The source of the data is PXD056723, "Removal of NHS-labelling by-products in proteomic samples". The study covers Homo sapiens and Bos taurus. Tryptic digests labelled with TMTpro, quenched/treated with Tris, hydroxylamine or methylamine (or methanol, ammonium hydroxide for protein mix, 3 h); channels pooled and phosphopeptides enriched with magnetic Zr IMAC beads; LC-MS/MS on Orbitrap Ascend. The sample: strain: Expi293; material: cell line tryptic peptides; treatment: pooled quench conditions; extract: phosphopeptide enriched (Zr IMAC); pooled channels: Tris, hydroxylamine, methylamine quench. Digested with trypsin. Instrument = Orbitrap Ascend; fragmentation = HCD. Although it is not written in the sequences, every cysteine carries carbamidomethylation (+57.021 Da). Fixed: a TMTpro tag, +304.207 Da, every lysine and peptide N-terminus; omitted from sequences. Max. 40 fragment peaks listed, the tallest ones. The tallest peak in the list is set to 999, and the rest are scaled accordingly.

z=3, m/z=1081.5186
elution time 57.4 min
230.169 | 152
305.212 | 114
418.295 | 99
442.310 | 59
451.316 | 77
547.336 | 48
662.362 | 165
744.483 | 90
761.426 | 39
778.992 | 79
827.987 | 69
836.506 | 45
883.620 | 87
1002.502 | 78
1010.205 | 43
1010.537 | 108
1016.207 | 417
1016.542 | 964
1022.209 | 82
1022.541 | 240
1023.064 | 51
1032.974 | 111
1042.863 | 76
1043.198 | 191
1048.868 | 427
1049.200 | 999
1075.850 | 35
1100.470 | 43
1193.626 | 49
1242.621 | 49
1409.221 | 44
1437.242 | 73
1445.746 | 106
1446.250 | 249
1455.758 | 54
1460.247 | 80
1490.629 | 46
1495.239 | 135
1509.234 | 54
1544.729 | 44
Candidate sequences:
#1 IEDVGS(+79.97)DEEDDS(+79.97)GKDKK 99%
Modified residues: phosphorylation on S6 and phosphorylation on S12 | Calculated monoisotopic mass: 3241.5787 Da | Cleavages seen: 9 of 16 | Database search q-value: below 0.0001 | Residues the ladder does not order: G5-D7, E8-D11, G13-D15
Assignments:
m/z 451.316: y1
m/z 883.620: y2
m/z 442.310: y2++
m/z 744.483: y5++
m/z 827.987: y6++
m/z 418.295: b1
m/z 547.336: b2
m/z 662.362: b3
m/z 761.426: b4
m/z 1100.470: b7
m/z 778.992: y6-H3PO4++
m/z 836.506: y7-H3PO4++
m/z 1023.064: y10-H3PO4++
m/z 1002.502: b7-H3PO4
m/z 1490.629: b11-H3PO4
m/z 1048.868: precursor-H3PO4+++
m/z 1075.850: precursor-NH3+++
m/z 305.212: whole tag
m/z 1049.200: precursor-H3PO4+++ isotope